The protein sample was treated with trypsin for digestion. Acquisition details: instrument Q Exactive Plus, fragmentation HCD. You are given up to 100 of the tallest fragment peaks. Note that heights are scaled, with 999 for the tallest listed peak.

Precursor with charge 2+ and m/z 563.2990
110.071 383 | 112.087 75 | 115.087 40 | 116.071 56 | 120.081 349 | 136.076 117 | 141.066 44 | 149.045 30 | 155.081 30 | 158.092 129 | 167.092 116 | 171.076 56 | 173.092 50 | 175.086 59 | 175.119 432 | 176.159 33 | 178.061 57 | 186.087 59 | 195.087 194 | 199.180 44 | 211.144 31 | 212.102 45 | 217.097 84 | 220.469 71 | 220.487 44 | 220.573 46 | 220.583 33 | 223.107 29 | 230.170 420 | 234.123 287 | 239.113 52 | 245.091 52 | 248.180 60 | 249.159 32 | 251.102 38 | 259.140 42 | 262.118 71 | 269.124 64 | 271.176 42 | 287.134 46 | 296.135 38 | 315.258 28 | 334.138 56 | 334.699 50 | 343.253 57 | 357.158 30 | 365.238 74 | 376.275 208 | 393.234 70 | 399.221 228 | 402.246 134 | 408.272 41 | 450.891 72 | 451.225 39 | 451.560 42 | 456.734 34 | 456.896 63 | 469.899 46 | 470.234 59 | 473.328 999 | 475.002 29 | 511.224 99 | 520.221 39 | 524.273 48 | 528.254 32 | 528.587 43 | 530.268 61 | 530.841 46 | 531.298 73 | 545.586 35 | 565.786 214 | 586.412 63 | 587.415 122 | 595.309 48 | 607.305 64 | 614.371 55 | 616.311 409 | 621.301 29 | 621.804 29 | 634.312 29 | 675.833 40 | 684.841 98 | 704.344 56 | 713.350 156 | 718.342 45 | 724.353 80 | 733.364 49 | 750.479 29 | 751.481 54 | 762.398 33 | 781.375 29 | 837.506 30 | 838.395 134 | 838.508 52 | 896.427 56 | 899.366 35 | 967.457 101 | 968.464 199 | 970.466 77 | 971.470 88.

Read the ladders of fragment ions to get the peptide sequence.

The precursor has m/z 563.2990 and charge 2+, which gives a neutral mass of 1124.583 Da.

Reading from the C-terminal end, the y series starts at water plus a proton (19.018):
y1 175.119: +156.101 = R
y? 402.246: +227.127 = a gap, perhaps A + R, or L/I + N, or Q + V
y? 733.364: +331.118 = unidentified residues
What remains between the final y ion and the whole peptide (MH+)? 392.23 = Y with the terminal +229.16

Beginning at a proton (1.007), read the b ions from the N-terminus:
b1 393.234: +392.227 = Y with the terminal +229.16
b2 524.273: +131.039 = M
b3 595.309: +71.036 = A
b4 724.353: +129.044 = E
b5 781.375: +57.022 = G
b6 838.395: +57.020 = G
Gap from the last b ion to MH+ - H2O: 269.19 = a gap, perhaps L/I + R

Joining the ladders at b 838.395 and y 175.119: 113.08 = L/I

The peptide [+229.1629]-YMAEGGLR is the match, with a theoretical mass of 1124.585 Da. The mass differences alone cannot distinguish L from I.

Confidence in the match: confident
Peak labels: 175.12: y1; 230.17: cleaved tag; 402.25: y4; 838.40: b6; 158.09: y1-NH3; 136.08: Imm-Y; 724.35: b4; 112.09: Imm-R-NH3; 365.24: a1; 393.23: b1; 733.36: y7; 595.31: b3; 524.27: b2; 271.18: y2-NH3; 781.38: b5